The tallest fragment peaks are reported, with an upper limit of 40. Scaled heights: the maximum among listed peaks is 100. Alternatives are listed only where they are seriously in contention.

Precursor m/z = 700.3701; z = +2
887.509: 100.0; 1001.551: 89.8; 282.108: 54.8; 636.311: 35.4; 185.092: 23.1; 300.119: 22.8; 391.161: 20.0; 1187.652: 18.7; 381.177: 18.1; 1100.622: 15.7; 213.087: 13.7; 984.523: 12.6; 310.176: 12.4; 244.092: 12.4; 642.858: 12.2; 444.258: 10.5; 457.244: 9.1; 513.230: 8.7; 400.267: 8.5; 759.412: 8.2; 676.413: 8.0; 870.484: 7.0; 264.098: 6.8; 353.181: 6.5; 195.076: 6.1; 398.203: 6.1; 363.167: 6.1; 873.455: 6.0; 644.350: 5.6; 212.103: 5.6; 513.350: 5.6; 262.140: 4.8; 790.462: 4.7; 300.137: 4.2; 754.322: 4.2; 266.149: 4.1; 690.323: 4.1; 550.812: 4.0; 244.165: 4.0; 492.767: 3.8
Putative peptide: DPSVNPNYIRPK, probability 0.99
Modified residues: none
Chemical formula: C62H98N18O19
Calculated mass: 1398.7256 Da
Precursor error: +0.1 ppm
Share of listed intensity explained: 76%
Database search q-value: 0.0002
From protein: Adenylylsulfate reductase, alpha subunit (apsA, Q8KE27)
Location: 521-532
Organism: Chlorobaculum tepidum
Measured neutral mass: 1398.726 Da
Specificity: one end was not made by the enzyme
Ions assigned:
244.17,y2
400.27,y3
513.35,y4
676.41,y5
790.46,y6
887.51,y7
444.26,y7++
1001.55,y8
1100.62,y9
550.81,y9++
1187.65,y10
642.86,y11++
213.09,b2
300.12,b3
513.23,b5
870.48,y7-NH3
984.52,y8-NH3
492.77,y8-NH3++
195.08,b2-H2O
282.11,b3-H2O
381.18,b4-H2O
185.09,a2
212.10,int. NP
398.20,int. PSVN
644.35,int. PNYIR

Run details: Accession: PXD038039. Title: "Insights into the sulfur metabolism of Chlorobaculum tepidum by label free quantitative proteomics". Sample species: Chlorobaculum tepidum TLS. Sample details: material: whole cell lysate; time: 20 hours post incubation. The protease used was trypsin. For these spectra the fragmentation method was HCD.